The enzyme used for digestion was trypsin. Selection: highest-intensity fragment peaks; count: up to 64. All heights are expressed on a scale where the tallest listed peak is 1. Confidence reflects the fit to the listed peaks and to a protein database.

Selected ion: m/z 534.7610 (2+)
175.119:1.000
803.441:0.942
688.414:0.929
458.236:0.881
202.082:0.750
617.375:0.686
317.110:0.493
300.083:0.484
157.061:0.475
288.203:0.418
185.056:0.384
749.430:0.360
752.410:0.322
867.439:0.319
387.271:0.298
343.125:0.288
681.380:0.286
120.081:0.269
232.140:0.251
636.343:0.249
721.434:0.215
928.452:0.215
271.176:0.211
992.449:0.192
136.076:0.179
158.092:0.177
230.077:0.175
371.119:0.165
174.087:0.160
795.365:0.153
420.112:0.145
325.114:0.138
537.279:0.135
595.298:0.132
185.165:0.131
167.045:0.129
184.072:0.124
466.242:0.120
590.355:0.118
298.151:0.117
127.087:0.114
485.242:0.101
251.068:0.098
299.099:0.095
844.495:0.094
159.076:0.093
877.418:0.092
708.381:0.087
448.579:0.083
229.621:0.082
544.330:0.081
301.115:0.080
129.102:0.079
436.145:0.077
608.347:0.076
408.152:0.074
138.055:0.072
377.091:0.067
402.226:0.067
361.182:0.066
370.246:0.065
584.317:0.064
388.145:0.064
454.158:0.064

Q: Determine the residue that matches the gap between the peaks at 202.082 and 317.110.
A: A difference of 115.028 is observed; it matches aspartate (D), residue mass 115.027.

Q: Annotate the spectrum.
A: 120.081 immonium F, 158.092 y1-NH3, 174.087 a2, 175.119 y1, 184.072 b2-H2O, 185.056 b2-NH3, 202.082 b2, 230.077 int ND, 271.176 y2-NH3, 288.203 y2, 299.099 b3-H2O, 300.083 b3-NH3, 301.115 int NDA, 317.110 b3, 370.246 y3-NH3, 371.119 b4-NH3, 387.271 y3, 388.145 b4, 617.375 y5-CH4SO, 681.380 y5, 688.414 y6-CH4SO, 752.410 y6, 803.441 y7-CH4SO, 867.439 y7

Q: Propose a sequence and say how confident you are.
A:
1. SNDAM(+15.99)FVIR	confident

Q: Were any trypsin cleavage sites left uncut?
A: It has none.